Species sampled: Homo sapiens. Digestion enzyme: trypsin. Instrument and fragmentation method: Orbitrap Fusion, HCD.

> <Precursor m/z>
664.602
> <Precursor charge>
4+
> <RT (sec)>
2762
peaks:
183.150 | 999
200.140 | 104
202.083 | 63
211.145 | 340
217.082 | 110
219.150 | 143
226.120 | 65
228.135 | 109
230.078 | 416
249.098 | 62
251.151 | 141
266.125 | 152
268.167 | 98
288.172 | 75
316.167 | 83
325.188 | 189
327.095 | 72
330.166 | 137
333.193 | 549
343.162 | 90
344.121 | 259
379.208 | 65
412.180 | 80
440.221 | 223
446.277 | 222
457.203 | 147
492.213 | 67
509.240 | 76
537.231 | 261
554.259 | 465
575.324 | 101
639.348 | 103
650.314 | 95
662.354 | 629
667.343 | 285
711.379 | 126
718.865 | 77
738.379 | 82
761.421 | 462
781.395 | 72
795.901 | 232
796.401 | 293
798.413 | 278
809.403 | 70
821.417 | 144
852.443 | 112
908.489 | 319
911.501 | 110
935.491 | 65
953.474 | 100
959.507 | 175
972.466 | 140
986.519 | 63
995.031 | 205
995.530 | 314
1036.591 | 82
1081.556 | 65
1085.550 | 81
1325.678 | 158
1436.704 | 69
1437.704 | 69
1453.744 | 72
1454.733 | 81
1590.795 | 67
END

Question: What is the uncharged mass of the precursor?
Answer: Taking the proton mass 1.00728 off the m/z and then multiplying by 4 gives 2654.379 Da.

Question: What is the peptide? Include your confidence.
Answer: PLNDNIATLLHQSSDKFVSELWK (0.99)

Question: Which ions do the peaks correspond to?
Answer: 333.193 y(2), 446.277 y(3), 575.324 y(4), 662.354 y(5), 761.421 y(6), 908.489 y(7), 1036.591 y(8), 1325.678 y(11), 1453.744 y(12), 1590.795 y(13), 795.901 y(13)^2, 852.443 y(14)^2, 959.507 y(16)^2, 995.031 y(17)^2, 211.145 b(2), 325.188 b(3), 554.259 b(5), 667.343 b(6), 738.379 b(7), 316.167 y(2)-NH3, 1436.704 y(12)-NH3, 718.865 y(12)-NH3^2, 986.519 y(17)-NH3^2, 537.231 b(5)-NH3, 650.314 b(6)-NH3, 821.417 b(8)-H2O, 935.491 b(9)-NH3, 183.150 a(2), 639.348 a(6), 200.140 int LN-CO, 202.083 int ND-CO, 217.082 int SE, 228.135 int LN, 230.078 int ND, 251.151 int LH, 266.125 int HQ, 330.166 int SEL, 343.162 int LND, 344.121 int NDN, 379.208 int LHQ, 457.203 int LNDN, 796.401 y(13)^2 iso1, 995.530 y(17)^2 iso1, 1437.704 y(12)-NH3 iso1

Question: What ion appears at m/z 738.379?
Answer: The ion b(7) gives the peak at m/z 738.379; it corresponds to the first 7 residues (PLNDNIA), charge 1+.